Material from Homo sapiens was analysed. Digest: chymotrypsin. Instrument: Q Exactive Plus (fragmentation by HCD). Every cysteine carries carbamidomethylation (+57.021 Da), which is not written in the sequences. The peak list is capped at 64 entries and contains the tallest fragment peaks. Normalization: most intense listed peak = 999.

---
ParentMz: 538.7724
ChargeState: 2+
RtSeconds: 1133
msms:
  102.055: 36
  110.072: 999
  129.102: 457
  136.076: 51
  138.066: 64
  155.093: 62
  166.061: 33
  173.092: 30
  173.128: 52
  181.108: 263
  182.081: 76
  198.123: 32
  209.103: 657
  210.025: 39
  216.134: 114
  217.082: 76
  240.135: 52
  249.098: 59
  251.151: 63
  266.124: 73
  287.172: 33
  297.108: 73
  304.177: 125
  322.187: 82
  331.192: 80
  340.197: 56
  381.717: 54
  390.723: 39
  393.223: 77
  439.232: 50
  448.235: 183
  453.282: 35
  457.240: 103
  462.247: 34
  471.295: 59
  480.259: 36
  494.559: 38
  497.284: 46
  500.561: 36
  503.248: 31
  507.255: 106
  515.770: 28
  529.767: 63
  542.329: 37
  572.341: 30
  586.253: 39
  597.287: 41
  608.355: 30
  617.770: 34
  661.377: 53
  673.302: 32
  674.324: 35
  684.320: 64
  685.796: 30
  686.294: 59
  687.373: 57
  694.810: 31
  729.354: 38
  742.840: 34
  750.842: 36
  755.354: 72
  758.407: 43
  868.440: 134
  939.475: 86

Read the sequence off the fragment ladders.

The precursor sits at m/z 538.7724 with charge 2+, so the neutral mass is 1075.530 Da.

y-ion series, C-terminus onward, starting at 19.018 (water plus a proton):
y1 182.081: +163.063 = Y
y2 297.108: +115.027 = D
y 597.287: +300.179 = an unassigned stretch
y 684.320: +87.033 = S
y 755.354: +71.034 = A
y 868.440: +113.086 = L/I
y 939.475: +71.035 = A
From the last y ion to the intact peptide (MH+): 137.06 = H

In the b series, reading runs from the N-terminus and begins at a proton (1.007):
b2 209.103: +208.096 = a gap, perhaps A + H
b3 322.187: +113.084 = L/I
b4 393.223: +71.036 = A
b5 480.259: +87.036 = S
b6 608.355: +128.096 = K

b 608.355 plus y 297.108 differs from the neutral mass plus two protons by 172.08 = a gap, perhaps A + T

What the steps support is HALASK<gap 172.08>DY; they leave the rest open. Any L could be I.

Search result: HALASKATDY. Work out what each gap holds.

Gap 172.08 -> AT (172.085)
Total: 1075.530 Da calculated, 1075.530 Da from the precursor.

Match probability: 99%
What each peak is: 182.081 [y1]; 297.108 [y2]; 597.287 [y5]; 684.320 [y6]; 755.354 [y7]; 868.440 [y8]; 939.475 [y9]; 209.103 [b2]; 322.187 [b3]; 393.223 [b4]; 480.259 [b5]; 608.355 [b6]; 340.197 [b7^2+]; 390.723 [b8^2+]; 448.235 [b9^2+]; 304.177 [b3-H2O]; 462.247 [b5-H2O]; 661.377 [b7-H2O]; 331.192 [b7-H2O^2+]; 381.717 [b8-H2O^2+]; 439.232 [b9-H2O^2+]; 181.108 [a2]; 529.767 [parent-H2O^2+]; 173.092 [internal-AT]; 198.123 [internal-SK-H2O]; 216.134 [internal-SK]; 217.082 [internal-TD]; 287.172 [internal-ASK]; 110.072 [H immonium]; 136.076 [Y immonium]